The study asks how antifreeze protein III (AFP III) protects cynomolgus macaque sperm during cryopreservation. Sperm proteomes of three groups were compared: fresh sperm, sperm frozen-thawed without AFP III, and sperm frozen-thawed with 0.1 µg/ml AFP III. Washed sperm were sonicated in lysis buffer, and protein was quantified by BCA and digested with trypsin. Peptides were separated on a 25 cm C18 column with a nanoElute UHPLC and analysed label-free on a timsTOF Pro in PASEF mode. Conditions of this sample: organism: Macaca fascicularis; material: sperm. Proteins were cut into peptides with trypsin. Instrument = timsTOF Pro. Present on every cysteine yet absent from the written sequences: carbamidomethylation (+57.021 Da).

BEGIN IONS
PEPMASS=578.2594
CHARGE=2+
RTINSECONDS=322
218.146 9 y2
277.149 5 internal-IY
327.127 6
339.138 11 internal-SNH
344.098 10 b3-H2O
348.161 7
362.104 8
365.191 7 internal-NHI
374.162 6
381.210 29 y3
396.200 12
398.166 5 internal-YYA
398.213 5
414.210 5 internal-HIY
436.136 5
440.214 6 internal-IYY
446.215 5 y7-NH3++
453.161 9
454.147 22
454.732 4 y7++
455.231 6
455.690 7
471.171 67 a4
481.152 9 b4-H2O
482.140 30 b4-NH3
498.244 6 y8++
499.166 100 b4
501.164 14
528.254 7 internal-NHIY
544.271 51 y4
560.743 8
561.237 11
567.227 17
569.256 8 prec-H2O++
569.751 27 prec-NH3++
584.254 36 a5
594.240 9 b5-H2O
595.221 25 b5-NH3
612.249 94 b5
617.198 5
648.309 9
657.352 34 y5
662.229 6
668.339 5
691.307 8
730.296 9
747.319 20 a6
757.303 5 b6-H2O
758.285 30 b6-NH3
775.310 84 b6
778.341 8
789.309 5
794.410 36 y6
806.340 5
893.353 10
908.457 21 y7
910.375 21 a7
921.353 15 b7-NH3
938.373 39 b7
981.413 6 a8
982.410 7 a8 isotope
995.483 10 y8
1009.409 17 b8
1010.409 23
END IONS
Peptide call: CSNHIYYAK (99%)
PTMs: only the fixed ones; Monoisotopic mass: 1154.5179 Da; Explained intensity: 79%; Cleavages seen: 8 of 8; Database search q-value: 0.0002; Stretches of unproven order: none